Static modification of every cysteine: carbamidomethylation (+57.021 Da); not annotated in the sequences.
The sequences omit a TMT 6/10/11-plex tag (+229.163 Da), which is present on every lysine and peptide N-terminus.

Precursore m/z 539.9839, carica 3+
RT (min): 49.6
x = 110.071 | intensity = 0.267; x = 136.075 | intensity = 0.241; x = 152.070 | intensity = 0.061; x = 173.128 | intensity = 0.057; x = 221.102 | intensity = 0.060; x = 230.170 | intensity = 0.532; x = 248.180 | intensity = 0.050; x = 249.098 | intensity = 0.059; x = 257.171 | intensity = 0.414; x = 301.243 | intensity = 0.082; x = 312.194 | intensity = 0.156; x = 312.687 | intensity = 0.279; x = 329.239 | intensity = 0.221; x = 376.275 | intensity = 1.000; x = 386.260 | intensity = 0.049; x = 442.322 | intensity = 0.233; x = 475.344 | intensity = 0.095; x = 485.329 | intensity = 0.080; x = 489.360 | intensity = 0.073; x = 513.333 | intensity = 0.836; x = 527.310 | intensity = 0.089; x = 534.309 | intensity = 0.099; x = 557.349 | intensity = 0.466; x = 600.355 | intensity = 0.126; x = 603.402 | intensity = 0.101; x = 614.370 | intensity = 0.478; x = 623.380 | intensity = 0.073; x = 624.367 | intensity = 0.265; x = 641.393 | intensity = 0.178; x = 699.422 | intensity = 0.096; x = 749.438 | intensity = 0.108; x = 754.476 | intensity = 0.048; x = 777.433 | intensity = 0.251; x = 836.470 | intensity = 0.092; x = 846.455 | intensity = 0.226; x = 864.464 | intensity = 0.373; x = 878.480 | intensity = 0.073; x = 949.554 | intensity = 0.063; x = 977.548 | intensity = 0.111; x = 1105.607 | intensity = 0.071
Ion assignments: 376.275 is y1, 513.333 is y2, 257.171 is y2 2+, 641.393 is y3, 754.476 is y4, 329.239 is b1, 442.322 is b2, 557.349 is b3, 614.370 is b4, 777.433 is b5, 864.464 is b6, 977.548 is b7, 1105.607 is b8, 623.380 is y3-H2O, 624.367 is y3-NH3, 312.687 is y3-NH3 2+, 846.455 is b6-H2O, 301.243 is a1, 749.438 is a5, 836.470 is a6, 949.554 is a7, 534.309 is prec-NH3 3+, 110.071 is imm. H, 136.075 is imm. Y, 230.170 is whole tag
Shortlist:
1) VLN(deam)GYSLQHK - 99%
PTMs: deamidation on N3; Formula: C68[13C]8H122N16[15N]2O20; Monoisotopic mass: 1616.9292 Da; Error: +0.4 ppm; Intensity explained: 85%; Bond coverage: 9 of 9; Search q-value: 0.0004

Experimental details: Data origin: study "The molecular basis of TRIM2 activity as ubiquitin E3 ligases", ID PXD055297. Species in the dataset: Homo sapiens and Mus musculus. Conditions of this sample: method: TMT isobaric labelling, high pH reversed-phase fractionation, nanoLC-MS/MS DDA; fraction: fraction 3. The proteins had been digested by trypsin. The peptide ions were fragmented by HCD.